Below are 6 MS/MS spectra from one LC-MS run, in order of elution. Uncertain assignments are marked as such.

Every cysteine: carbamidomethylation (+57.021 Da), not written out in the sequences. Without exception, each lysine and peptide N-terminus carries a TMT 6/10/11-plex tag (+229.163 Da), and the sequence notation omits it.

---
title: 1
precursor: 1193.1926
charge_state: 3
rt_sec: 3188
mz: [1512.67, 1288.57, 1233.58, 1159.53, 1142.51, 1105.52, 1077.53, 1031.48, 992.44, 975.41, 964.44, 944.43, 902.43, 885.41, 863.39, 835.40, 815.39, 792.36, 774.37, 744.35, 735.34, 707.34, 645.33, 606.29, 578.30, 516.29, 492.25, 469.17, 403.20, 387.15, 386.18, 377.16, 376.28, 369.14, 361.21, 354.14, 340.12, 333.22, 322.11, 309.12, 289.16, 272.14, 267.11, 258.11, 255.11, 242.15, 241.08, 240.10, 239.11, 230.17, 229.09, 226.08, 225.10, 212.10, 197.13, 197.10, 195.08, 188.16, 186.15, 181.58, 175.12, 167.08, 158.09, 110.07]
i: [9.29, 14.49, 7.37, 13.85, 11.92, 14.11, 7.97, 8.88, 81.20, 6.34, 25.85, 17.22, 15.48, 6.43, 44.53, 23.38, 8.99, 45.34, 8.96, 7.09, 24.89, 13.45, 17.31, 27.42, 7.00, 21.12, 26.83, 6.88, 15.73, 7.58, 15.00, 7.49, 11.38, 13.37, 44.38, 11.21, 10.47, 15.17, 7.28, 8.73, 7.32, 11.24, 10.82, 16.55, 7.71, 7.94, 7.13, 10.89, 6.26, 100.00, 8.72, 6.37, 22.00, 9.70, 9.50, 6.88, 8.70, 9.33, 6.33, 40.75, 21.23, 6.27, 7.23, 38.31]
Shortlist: {"MMNEGAEIQM(ox)NQGGNVDSHEQEQEEINNR selected as M+1": "probable"}
Protein's organism: Plasmodium falciparum
Labelled peaks:
mz,ion
110.07,imm H
158.09,y1-NH3
175.12,y1
197.10,int(SH-CO)
225.10,int(SH)
229.09,int(NN)
230.17,cleaved tag
239.11,int(HE-CO)
240.10,int(EQ-H2O)
242.15,int(IQ)
258.11,int(EQ)
267.11,int(HE)
272.14,y2-NH3
289.16,y2
322.11,int(DSH-H2O)
333.22,a1
340.12,int(DSH)
354.14,int(SHE)
361.21,b1
369.14,int(EQE-H2O)
386.18,y3-NH3
387.15,int(EQE)
403.20,y3
469.17,int(DSHE)
492.25,b2
516.29,y4
578.30,a3
606.29,b3
645.33,y5
707.34,a4
735.34,b4
774.37,y6
792.36,b5
835.40,a6
863.39,b6
885.41,y7-NH3
902.43,y7
964.44,a7
975.41,b7-NH3
992.44,b7
1031.48,y8
1077.53,a8
1105.52,b8
1142.51,y9-NH3
1159.53,y9
1233.58,b9
1288.57,y10
1512.67,y12

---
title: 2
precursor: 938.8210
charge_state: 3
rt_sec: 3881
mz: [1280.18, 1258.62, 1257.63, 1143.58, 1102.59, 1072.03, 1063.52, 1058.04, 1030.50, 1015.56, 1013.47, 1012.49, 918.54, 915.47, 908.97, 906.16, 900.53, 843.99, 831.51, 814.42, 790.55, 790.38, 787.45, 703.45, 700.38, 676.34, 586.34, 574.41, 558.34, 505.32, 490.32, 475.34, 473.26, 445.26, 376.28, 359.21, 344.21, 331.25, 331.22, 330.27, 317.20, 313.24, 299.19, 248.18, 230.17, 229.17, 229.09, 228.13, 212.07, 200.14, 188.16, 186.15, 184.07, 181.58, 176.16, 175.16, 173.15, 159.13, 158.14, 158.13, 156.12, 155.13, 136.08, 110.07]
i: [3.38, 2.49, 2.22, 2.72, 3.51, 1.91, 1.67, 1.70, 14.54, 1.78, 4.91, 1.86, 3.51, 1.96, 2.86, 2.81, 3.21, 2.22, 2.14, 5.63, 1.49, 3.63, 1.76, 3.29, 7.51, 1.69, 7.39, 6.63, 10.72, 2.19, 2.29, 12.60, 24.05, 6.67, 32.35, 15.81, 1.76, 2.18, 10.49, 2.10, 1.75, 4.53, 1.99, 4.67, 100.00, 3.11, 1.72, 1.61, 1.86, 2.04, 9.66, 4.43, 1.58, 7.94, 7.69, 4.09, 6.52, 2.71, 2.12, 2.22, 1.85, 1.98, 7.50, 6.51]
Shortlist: {"ENINNTDINKSN(deam)S(ph)QEVVK": "probable"}
Protein's organism: Plasmodium falciparum
Labelled peaks:
mz,ion
200.14,int(NI-CO)
228.13,int(NI)
229.09,int(NN)
230.17,cleaved tag
331.22,a1
359.21,b1
376.28,y1
445.26,a2
473.26,b2
475.34,y2
558.34,a3
574.41,y3
586.34,b3
700.38,b4
703.45,y4
787.45,y10-H3PO4 2+
814.42,b5
831.51,y5
843.99,y11-H3PO4 2+
900.53,y6-H3PO4
906.16,parent-H3PO4 3+
908.97,b12 2+
915.47,b6
1012.49,b7-H2O
1013.47,b7-NH3
1015.56,y7-H3PO4
1030.50,b7
1058.04,y14 2+
1072.03,b15-H3PO4 2+
1102.59,y8-H3PO4
1143.58,b8
1257.63,b9

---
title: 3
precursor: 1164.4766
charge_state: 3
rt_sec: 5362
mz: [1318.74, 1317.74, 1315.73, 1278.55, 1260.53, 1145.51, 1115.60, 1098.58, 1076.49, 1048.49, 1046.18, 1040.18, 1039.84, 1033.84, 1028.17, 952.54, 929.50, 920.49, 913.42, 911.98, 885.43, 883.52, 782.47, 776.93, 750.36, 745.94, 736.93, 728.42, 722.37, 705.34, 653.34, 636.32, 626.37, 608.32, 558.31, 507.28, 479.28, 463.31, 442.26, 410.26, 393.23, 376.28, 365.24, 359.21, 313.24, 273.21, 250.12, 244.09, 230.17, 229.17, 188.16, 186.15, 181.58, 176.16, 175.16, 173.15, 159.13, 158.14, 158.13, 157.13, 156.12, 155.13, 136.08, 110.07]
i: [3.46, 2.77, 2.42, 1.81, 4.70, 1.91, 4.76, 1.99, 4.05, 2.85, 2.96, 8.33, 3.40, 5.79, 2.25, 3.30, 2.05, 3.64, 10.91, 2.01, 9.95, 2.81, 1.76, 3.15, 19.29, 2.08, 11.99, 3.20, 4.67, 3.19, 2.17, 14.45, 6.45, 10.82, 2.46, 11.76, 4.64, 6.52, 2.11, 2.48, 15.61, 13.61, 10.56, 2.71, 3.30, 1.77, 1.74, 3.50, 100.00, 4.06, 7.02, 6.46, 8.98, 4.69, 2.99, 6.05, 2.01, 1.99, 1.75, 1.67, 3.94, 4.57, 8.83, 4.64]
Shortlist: {"YNENYYS(ph)DS(ph)S(ph)NDKYS(ph)TRYSK": "confident"}
Protein's organism: Plasmodium falciparum
Labelled peaks:
mz,ion
136.08,imm Y
230.17,cleaved tag
244.09,int(NE)
365.24,a1
376.28,y1
393.23,b1
442.26,y5 2+
463.31,y2
479.28,a2
507.28,b2
558.31,y7-H3PO4 2+
608.32,a3
626.37,y3
636.32,b3
722.37,a4
736.93,y8-H3PO4 2+
750.36,b4
782.47,y4
883.52,y5
885.43,a5
913.42,b5
952.54,y6-H3PO4
1048.49,a6
1076.49,b6
1115.60,y7-H3PO4
1145.51,b7-H3PO4
1260.53,b8-H3PO4

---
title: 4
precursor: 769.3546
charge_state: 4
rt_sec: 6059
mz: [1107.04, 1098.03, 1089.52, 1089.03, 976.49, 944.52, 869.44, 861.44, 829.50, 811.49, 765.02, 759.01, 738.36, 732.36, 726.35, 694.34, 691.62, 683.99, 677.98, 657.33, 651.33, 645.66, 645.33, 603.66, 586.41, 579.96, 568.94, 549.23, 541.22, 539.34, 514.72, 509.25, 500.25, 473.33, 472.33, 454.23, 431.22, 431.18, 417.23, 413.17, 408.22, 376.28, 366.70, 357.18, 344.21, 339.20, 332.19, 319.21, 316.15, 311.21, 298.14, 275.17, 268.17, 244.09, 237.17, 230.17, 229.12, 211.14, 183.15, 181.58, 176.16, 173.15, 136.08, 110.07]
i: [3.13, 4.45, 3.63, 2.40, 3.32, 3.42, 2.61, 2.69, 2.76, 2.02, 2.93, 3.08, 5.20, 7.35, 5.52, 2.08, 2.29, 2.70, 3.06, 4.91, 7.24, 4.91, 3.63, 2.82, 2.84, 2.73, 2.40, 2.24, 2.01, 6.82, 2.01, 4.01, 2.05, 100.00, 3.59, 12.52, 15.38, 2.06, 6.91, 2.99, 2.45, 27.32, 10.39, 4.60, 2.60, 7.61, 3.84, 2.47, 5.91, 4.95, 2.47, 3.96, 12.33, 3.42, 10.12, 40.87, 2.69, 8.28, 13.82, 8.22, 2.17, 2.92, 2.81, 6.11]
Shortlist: {"YRNS(ph)ES(ph)SYKS(ph)MVDENIPK": "unlikely", "YRNS(ph)ES(ph)S(ph)YKSMVDENIPK": "unlikely", "YRNS(ph)ES(ph)SY(ph)KSMVDENIPK": "unlikely"}
Labelled peaks under the best match:
mz,ion
136.08,imm Y
183.15,int(IP-CO)
211.14,int(IP)
230.17,cleaved tag
237.17,y2 2+
244.09,int(EN)
275.17,b2 2+
332.19,b3 2+
357.18,int(ENI)
366.70,b4-H3PO4 2+
376.28,y1
431.22,b5-H3PO4 2+
454.23,int(ENIP)
473.33,y2
514.72,b6-H3PO4 2+
586.41,y3
811.49,y5-H2O
829.50,y5
861.44,b5-H3PO4
944.52,y6

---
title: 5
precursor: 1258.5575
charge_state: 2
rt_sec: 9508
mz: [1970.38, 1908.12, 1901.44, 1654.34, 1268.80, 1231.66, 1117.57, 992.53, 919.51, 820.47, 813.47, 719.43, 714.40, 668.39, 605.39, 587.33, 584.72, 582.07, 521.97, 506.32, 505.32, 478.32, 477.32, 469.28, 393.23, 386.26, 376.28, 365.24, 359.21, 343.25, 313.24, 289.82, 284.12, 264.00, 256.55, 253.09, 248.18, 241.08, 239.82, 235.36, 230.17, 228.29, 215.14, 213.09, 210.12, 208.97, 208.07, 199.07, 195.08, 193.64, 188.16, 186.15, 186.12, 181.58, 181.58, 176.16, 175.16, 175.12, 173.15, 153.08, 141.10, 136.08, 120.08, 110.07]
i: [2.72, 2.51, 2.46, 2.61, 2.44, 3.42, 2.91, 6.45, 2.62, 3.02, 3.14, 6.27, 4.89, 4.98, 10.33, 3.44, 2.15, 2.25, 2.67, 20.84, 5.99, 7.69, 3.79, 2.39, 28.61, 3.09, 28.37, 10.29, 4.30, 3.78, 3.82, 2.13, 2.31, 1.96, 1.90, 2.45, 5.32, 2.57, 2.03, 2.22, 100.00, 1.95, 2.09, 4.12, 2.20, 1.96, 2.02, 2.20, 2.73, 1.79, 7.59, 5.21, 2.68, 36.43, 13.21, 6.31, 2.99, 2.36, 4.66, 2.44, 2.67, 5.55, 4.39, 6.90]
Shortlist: {"YIVNTGDIS(ph)ELS(ph)S(ph)YEK": "probable"}
Protein's organism: Plasmodium falciparum
Labelled peaks:
mz,ion
136.08,imm Y
230.17,cleaved tag
365.24,a1
376.28,y1
393.23,b1
478.32,a2
505.32,y2
506.32,b2
605.39,b3
668.39,y3
719.43,b4
820.47,b5
992.53,b7

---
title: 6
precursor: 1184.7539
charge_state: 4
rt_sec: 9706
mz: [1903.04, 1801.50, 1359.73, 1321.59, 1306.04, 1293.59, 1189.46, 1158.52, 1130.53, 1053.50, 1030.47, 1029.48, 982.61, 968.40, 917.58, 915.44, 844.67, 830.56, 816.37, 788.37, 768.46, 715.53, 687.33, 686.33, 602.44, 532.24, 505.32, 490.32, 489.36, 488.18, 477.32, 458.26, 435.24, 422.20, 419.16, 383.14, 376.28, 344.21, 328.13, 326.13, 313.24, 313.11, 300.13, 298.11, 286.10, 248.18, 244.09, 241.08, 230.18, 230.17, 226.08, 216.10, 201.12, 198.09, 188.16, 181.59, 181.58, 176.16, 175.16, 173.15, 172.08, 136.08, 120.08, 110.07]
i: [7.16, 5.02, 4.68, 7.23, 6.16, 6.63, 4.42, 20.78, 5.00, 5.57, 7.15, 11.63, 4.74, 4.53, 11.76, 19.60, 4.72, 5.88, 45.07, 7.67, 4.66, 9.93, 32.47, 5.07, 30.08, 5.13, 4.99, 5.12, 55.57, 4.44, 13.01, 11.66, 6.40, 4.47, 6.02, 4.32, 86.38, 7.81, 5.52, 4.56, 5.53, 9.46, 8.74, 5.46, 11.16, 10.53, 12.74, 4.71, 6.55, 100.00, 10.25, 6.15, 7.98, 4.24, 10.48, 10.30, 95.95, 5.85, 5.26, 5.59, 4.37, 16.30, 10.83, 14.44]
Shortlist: {"NNNDEVNEYIS(ph)EGEGEHS(ph)DGNNINEVNES(ph)FSDLLLK": "possible", "NNNDEVNEYISEGEGEHS(ph)DGNNINEVNES(ph)FS(ph)DLLLK": "unlikely"}
Labelled peaks under the best match:
mz,ion
110.07,imm H
120.08,imm F
136.08,imm Y
216.10,int(NE-CO)
226.08,int(NE-H2O)
230.17,cleaved tag
244.09,int(NE)
344.21,b1
376.28,y1
458.26,b2
489.36,y2
602.44,y3
687.33,b4
715.53,y4
788.37,a5
816.37,b5
830.56,y5
915.44,b6
917.58,y6
1029.48,b7
1130.53,a8
1158.52,b8
1293.59,a9
1321.59,b9

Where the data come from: The specimen is from Plasmodium falciparum 3D7. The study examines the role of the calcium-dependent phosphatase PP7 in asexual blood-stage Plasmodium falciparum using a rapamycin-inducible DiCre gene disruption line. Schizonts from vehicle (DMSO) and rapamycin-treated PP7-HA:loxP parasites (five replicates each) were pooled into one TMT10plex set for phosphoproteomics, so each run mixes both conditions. The digest was prepared with trypsin. Fragment spectra were generated by HCD and measured on Orbitrap Eclipse.